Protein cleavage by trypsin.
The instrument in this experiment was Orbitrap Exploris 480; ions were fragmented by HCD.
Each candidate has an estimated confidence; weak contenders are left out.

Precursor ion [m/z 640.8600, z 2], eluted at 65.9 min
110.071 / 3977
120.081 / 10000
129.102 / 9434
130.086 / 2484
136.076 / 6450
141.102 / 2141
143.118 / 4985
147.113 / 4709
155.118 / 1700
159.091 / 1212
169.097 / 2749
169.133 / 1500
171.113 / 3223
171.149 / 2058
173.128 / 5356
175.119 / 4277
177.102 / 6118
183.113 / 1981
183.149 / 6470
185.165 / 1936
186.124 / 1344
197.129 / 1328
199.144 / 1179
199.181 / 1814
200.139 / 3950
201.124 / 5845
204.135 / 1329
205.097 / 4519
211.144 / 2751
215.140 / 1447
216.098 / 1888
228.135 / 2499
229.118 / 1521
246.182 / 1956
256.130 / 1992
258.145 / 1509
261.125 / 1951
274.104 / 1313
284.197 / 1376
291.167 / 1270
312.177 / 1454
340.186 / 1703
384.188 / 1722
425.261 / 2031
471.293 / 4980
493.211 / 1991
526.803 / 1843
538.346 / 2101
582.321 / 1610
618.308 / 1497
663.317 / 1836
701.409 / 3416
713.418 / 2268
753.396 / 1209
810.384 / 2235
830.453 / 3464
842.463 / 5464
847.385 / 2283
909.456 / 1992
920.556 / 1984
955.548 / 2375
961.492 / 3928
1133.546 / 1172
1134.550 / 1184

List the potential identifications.
DLPIELEPNLK, 99%

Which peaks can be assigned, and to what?
129.102: y1-H2O | 130.086: y1-NH3 | 147.113: y1 | 201.124: a2 | 229.118: b2 | 471.293: y4 | 526.803: y9^2+ | 582.321: y5-H2O | 713.418: y6 | 842.463: y7 | 955.548: y8

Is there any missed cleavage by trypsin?
No missed sites.

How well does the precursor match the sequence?
Calc. m/z 640.8585, error +2.4 ppm.

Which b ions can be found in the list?
b2.